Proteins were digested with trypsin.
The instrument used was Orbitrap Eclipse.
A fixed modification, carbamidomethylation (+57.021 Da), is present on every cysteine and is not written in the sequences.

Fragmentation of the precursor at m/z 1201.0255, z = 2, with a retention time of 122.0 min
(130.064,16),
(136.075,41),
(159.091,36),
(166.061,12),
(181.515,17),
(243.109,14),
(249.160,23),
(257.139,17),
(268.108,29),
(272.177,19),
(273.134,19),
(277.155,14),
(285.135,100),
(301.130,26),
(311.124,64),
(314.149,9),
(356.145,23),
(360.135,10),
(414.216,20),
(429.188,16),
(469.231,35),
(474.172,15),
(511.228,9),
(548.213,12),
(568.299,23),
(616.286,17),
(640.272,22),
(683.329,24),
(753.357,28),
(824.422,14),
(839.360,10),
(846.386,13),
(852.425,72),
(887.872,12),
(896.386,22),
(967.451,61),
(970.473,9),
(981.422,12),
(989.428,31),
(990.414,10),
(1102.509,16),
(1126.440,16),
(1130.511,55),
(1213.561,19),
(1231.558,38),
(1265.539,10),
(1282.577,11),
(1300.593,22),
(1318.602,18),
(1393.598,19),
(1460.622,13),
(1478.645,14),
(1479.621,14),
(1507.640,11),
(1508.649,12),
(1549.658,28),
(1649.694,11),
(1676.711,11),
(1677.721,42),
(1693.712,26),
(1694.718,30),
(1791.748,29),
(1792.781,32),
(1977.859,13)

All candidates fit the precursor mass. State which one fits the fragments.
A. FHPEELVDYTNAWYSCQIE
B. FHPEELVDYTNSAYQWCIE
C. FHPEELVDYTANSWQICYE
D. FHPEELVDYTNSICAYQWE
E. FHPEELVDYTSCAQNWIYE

E; FHPEELVDYTSCAQNWIYE. b and y ions matched in the spectrum: 9 for A, 9 for B, 10 for C, 9 for D and 19 for E.

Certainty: high
Peaks accounted for: 136.075 is Imm-Y | 159.091 is Imm-W | 243.109 is QN internal | 249.160 is IY-CO internal | 257.139 is a2 | 273.134 is NW-CO internal | 277.155 is IY internal | 285.135 is b2 | 301.130 is NW internal | 311.124 is y2 | 314.149 is AQN internal | 356.145 is PEE internal | 360.135 is CAQ internal | 414.216 is NWI internal | 429.188 is QNW internal | 469.231 is PEEL internal | 511.228 is b4 | 568.299 is PEELV internal | 616.286 is b10 2+ | 640.272 is b5 | 683.329 is PEELVD internal | 753.357 is b6 | 839.360 is b14 2+ | 852.425 is b7 | 887.872 is b15-NH3 2+ | 896.386 is b15 2+ | 967.451 is b8 | 989.428 is b16 2+ | 1130.511 is b9 | 1213.561 is b10-H2O | 1231.558 is b10 | 1300.593 is b11-H2O | 1318.602 is b11 | 1460.622 is b12-H2O | 1478.645 is b12 | 1549.658 is b13 | 1677.721 is b14 | 1791.748 is b15 | 1977.859 is b16